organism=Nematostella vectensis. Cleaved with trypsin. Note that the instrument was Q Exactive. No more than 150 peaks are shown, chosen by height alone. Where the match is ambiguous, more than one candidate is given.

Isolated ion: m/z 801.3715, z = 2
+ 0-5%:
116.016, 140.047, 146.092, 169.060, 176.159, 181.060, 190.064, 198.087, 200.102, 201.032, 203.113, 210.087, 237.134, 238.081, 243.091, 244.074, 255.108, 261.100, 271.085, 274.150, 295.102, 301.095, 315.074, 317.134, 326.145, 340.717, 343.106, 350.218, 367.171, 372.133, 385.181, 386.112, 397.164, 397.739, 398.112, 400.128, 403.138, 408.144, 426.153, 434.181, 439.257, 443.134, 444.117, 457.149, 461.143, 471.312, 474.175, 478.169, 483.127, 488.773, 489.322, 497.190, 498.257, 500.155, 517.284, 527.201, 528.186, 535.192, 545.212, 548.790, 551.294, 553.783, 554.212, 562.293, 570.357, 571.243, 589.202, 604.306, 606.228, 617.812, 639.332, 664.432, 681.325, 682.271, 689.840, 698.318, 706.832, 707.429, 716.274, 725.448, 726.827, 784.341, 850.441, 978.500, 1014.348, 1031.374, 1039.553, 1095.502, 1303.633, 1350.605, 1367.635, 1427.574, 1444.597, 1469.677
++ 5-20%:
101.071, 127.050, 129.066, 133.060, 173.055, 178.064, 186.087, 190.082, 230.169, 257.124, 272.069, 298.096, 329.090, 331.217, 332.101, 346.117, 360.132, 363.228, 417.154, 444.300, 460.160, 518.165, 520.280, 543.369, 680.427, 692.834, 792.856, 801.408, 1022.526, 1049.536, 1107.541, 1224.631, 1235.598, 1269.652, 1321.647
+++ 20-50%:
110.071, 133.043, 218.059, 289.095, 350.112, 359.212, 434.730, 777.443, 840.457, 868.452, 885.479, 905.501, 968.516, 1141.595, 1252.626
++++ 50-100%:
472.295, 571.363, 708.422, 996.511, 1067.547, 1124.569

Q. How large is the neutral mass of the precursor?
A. Applying (m/z − 1.00728) × 2 yields 1600.728 Da.

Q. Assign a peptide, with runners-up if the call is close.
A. (+229.16)-EIVHC(+57.02)QAGQC(+57.02)GN [almost certain]

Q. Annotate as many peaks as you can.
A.
y1 +N 133.060
y2 +G 190.082
y3 +C(+57.02) 350.112
y4 +Q 478.169
y5 +G 535.192
y6 +A 606.228
y9 +HC(+57.02)Q 1031.374
b1 +(+229.16)-E 359.212
b2 +I 472.295
b3 +V 571.363
b4 +H 708.422
b5 +C(+57.02) 868.452
b6 +Q 996.511
b7 +A 1067.547
b8 +G 1124.569
b9 +Q 1252.626
b10²⁺ +C(+57.02) 706.832
b11 +G 1469.677
y2-NH3 173.055
y3-H2O 332.101
y4-H2O 460.160
y4-NH3 461.143
y5-NH3 518.165
y6-NH3 589.202
y9-NH3 1014.348
b5-H2O 850.441
b6-H2O 978.500
b7-H2O 1049.536
b8-NH3 1107.541
b8-H2O²⁺ 553.783
b9-NH3 1235.598
b9-H2O²⁺ 617.812
b10-NH3²⁺ 698.318
b11-NH3²⁺ 726.827
a1 331.217
a2 444.300
a3 543.369
a4 680.427
a5 840.457
a6 968.516
a7 1039.553
a9 1224.631
prec-NH3²⁺ 792.856
AG internal 129.066
GQ internal 186.087
C(+57.02)G-CO internal 190.064
QA internal 200.102
C(+57.02)G internal 218.059
VH internal 237.134
QAG internal 257.124
C(+57.02)Q-CO internal 261.100
C(+57.02)Q internal 289.095
HC(+57.02) internal 298.096
GQC(+57.02) internal 346.117
IVH internal 350.218
C(+57.02)QA internal 360.132
QAGQ internal 385.181
VHC(+57.02) internal 397.164
GQC(+57.02)G internal 403.138
C(+57.02)QAG internal 417.154
HC(+57.02)Q internal 426.153
HC(+57.02)QA internal 497.190
imm Q 101.071
imm H 110.071
imm C(cam) 133.043
tag ion 230.169

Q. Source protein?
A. Tubulin beta chain (NEMVEDRAFT_v1g167737, A7S8I3), residues 3 to 14 (other genes whose proteins hold it: 1).